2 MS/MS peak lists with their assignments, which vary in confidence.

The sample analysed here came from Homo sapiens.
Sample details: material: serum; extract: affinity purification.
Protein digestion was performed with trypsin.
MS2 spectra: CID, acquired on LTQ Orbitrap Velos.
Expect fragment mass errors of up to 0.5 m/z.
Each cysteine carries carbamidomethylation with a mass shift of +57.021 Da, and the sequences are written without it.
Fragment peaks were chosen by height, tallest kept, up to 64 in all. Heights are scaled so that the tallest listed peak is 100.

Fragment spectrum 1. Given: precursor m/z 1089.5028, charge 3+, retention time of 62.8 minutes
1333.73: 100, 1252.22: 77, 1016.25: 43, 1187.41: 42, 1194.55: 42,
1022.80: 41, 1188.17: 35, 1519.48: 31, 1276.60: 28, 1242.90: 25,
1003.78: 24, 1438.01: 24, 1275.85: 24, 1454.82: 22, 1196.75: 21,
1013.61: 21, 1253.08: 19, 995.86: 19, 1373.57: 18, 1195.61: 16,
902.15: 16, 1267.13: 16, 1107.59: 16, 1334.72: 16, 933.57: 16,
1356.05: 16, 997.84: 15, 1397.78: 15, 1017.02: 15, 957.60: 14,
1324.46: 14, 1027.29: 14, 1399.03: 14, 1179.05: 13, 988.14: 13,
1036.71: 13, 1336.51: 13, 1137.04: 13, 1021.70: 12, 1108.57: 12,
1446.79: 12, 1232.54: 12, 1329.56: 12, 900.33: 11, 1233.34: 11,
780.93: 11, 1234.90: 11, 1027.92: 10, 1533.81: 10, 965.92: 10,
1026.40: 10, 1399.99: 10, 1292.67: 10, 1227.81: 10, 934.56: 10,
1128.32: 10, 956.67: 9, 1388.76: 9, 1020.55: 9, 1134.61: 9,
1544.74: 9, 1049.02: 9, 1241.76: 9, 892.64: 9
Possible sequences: {"DIEN(deam)QYETQITQIEHEVSSSGQEVQ(deam)SSAK": "uncertain", "DIENQYETQITQIEHEVSSSGQEVQ(deam)SSAK at M+1": "outside chance", "DIEN(deam)QYETQITQIEHEVSSSGQ(deam)EVQSSAK": "outside chance", "DIENQ(deam)YETQITQIEHEVSSSGQEVQ(deam)SSAK": "outside chance"}
Precursor neutral mass: 3265.487 Da
Annotated peaks for the first candidate: 780.93: y15++ | 902.15: y17++ | 965.92: y18++ | 1016.25: y19++ | 1036.71: b17++ | 1137.04: y21++ | 1187.41: y22++ | 1252.22: y23++ | 1276.60: y13-H2O | 1333.73: y24++ | 1336.51: b11 | 1373.57: b24++ | 1397.78: y25++ | 1519.48: y27++

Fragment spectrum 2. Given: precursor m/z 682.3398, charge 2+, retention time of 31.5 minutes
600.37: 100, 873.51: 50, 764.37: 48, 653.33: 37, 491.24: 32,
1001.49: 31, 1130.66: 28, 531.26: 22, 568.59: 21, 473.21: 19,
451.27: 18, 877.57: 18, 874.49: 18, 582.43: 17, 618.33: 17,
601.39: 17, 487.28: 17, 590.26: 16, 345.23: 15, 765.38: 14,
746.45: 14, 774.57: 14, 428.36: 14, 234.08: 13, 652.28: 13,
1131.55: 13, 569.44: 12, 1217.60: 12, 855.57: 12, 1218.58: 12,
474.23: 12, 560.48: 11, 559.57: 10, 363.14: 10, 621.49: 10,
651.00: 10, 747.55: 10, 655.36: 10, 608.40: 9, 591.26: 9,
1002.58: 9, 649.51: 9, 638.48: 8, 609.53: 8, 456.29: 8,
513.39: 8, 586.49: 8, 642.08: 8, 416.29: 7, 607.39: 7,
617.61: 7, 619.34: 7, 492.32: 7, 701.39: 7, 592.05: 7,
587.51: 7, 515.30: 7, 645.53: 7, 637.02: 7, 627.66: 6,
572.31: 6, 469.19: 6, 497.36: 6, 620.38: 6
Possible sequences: {"TAKDALSSVQESQ": "secure"}
Backbone bonds with an ion: 8 of 12
Precursor neutral mass: 1362.665 Da
Stretches of unproven order: T1-D4
Annotated peaks: 234.08: y2 | 345.23: y3-H2O | 363.14: y3 | 416.29: b4 | 469.19: b5-H2O | 473.21: y4-H2O | 487.28: b5 | 491.24: y4 | 492.32: y4 13C | 572.31: y5-H2O | 582.43: b6-H2O | 590.26: y5 | 600.37: b6 | 601.39: b6 13C | 746.45: a8 or y7-H2O | 764.37: y7 | 765.38: y7 13C | 774.57: b8 | 855.57: b9-H2O | 873.51: b9 | 874.49: b9 13C | 877.57: y8 | 1001.49: b10 | 1002.58: b10 13C | 1130.66: b11 | 1131.55: b11 13C | 1217.60: b12 | 1218.58: b12 13C